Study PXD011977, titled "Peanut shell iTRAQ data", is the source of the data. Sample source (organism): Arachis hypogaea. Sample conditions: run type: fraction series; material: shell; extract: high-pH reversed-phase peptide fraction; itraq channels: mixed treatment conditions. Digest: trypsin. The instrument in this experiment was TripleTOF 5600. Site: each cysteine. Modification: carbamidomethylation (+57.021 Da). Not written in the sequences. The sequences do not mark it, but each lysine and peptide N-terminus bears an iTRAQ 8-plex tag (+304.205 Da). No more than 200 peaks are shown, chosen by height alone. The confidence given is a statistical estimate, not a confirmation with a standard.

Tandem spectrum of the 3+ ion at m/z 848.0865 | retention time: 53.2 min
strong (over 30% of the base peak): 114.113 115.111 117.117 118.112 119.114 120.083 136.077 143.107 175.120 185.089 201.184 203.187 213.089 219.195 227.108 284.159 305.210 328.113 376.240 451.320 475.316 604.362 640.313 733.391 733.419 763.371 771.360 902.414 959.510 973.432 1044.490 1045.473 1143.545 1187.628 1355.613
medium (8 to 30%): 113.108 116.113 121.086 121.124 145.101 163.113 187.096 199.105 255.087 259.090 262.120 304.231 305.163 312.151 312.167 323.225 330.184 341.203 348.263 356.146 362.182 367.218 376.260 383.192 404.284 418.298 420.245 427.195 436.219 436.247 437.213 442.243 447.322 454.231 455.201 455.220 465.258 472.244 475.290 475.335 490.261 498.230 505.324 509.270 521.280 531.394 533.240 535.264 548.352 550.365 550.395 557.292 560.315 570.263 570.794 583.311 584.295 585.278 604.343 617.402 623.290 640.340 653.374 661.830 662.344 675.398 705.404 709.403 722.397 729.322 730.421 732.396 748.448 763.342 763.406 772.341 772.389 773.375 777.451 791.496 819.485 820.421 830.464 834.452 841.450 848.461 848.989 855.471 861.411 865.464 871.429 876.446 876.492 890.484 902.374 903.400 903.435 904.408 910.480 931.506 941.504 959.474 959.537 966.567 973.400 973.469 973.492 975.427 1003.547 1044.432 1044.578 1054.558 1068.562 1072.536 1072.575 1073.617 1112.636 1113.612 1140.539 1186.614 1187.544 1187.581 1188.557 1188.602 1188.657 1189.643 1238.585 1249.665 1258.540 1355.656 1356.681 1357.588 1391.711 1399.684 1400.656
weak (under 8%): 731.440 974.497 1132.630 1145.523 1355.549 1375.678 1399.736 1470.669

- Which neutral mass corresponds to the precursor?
  Mass (neutral) 2541.238 Da, computed as (m/z − 1.00728) × 3.

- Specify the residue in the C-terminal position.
  That is arginine (R).

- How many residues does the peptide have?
  Residues: 21.

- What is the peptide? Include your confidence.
  AVEEPEIDPDVAAMMGFGGFR
Confidence: 99%

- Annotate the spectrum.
  175.120 (y1 +R), 640.313 (y6), 771.360 (y7 +M), 902.414 (y8 +M), 973.432 (y9 +A), 1044.490 (y10 +A), 1143.545 (y11 +V), 1355.613 (y13 +PD), 1470.669 (y14 +D), 475.316 (b2 +AV), 604.362 (b3 +E), 733.391 (b4 +E), 830.464 (b5 +P), 959.510 (b6 +E), 1072.575 (b7 +I), 1187.628 (b8 +D), 1399.684 (b10 +PD), 305.163 (y2-17), 362.182 (y3-17), 623.290 (y6-17), 312.151 (y6-17^2), 941.504 (b6-18), 1054.558 (b7-18), 447.322 (a2), 931.506 (a6), 262.120 (internal GFG), 328.113 (internal DPD), 356.146 (internal EEP), 383.192 (internal PDVA), 454.231 (internal PDVAA), 113.108 (reporter), 114.113 (reporter), 115.111 (reporter), 116.113 (reporter), 117.117 (reporter), 118.112 (reporter), 119.114 (reporter)

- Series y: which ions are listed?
  y1, y6, y7, y8, y9, y10, y11, y13 and y14.

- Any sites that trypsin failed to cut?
  None.

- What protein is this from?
  U1-type domain-containing protein (Ahy_A04g019230, A0A444ZPI9), residues 177 to 197.

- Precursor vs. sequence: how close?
  m/z calculated: 848.0802. Resulting error: +7.5 ppm.